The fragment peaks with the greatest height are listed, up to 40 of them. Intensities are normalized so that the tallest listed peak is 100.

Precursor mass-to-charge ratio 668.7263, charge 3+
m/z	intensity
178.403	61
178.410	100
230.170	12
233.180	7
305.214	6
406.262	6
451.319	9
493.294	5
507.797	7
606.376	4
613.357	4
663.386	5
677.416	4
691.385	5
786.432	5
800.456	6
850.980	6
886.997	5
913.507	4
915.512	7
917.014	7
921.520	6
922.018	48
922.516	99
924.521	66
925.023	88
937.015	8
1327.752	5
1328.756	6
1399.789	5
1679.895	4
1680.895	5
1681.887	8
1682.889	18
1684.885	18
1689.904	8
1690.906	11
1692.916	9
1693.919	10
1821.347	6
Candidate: [+304.2071]-TSLAALEQIQTAK[+304.2071] and a sodium ion in place of a proton (+21.982 Da), position not fixed by the fragments (30%)
Observed mass: 2003.157 Da
Peak assignments: 305.214 cleaved tag | 406.262 b1 | 451.319 y1 | 493.294 b2 | 606.376 b3 | 677.416 b4 | 691.385 y10-NH3^2+ | 1327.752 y9 | 1328.756 y9 13C

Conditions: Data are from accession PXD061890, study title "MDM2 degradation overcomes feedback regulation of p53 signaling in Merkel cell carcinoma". Sample species: Homo sapiens. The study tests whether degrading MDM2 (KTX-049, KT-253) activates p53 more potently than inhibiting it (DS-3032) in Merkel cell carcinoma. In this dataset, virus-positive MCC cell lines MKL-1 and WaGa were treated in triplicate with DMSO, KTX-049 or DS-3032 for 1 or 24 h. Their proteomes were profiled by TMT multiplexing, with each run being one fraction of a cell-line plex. enzyme=trypsin. MS2 spectra: HCD, acquired on Orbitrap Fusion Lumos.